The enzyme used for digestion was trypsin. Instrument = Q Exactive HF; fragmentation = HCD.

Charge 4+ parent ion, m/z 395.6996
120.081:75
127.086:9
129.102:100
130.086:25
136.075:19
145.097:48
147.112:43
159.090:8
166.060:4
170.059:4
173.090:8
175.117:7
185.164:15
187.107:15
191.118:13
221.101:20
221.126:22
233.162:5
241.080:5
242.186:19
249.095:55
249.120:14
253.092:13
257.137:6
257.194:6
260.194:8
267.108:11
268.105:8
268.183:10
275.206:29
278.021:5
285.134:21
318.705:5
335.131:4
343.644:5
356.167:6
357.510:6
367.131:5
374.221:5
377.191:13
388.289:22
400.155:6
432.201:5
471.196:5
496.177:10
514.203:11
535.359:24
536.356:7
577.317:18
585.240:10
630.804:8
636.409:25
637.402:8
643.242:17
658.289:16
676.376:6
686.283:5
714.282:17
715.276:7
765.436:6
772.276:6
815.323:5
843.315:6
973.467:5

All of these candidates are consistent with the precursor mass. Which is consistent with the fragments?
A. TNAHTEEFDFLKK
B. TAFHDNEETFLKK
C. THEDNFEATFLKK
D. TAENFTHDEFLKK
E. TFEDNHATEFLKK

TAFHDNEETFLKK, listed as B. Matched fragment ions of the b and y series: 5 for A, 13 for B, 7 for C, 6 for D and 8 for E.

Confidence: very high
Fragment annotation: 120.081 (imm(F)); 129.102 (y1-H2O); 130.086 (y1-NH3); 145.097 (a2); 147.112 (y1); 173.090 (b2); 257.194 (y2-H2O); 268.183 (y4++); 275.206 (y2); 318.705 (y5++); 335.131 (b6-NH3++); 343.644 (b6++); 356.167 (int(AFH)); 367.131 (int(HDN)); 374.221 (y6-H2O++); 388.289 (y3); 471.196 (int(AFHD)); 496.177 (int(HDNE)); 514.203 (b9-H2O++); 535.359 (y4); 630.804 (y10++); 636.409 (y5); 658.289 (a6); 686.283 (b6); 765.436 (y6); 815.323 (b7)